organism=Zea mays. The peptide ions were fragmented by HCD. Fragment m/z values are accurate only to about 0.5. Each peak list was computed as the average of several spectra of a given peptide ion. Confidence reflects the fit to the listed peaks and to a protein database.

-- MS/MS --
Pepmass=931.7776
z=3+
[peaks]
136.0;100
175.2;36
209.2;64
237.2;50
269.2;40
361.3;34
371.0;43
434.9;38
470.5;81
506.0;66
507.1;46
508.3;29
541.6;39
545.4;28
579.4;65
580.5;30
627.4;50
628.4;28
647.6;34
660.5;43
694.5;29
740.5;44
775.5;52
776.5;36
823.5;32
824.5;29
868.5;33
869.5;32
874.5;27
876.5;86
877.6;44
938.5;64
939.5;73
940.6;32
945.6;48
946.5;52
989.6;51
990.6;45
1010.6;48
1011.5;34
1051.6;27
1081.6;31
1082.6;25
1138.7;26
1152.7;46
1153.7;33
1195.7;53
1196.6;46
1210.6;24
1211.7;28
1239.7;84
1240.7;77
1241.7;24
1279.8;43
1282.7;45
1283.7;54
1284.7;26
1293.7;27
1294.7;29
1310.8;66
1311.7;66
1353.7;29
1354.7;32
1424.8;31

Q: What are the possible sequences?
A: HVSDGMLQAAAEC[+57.0215]LASYITDDEIRK
Confidence: near certain

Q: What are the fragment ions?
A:
a2 209.2
b2 237.2
b7²⁺ 371.0
b8²⁺ 434.9
b9²⁺ 470.5
b10²⁺ 506.0
b11²⁺ 541.6
y4 545.4
b6 627.4
y5 660.5
b7 740.5
y6 775.5
b8 868.5
y7 876.5
y7 iso1 877.6
b9 939.5
b9 iso1 940.6
y8 989.6
b10 1010.6
b10 iso1 1011.5
b11 1081.6
b11 iso1 1082.6
y9 1152.7
y9 iso1 1153.7
b12 1210.6
y10 1239.7
y10 iso1 1240.7
y11-NH3 1293.7
y11 1310.8
y11 iso1 1311.7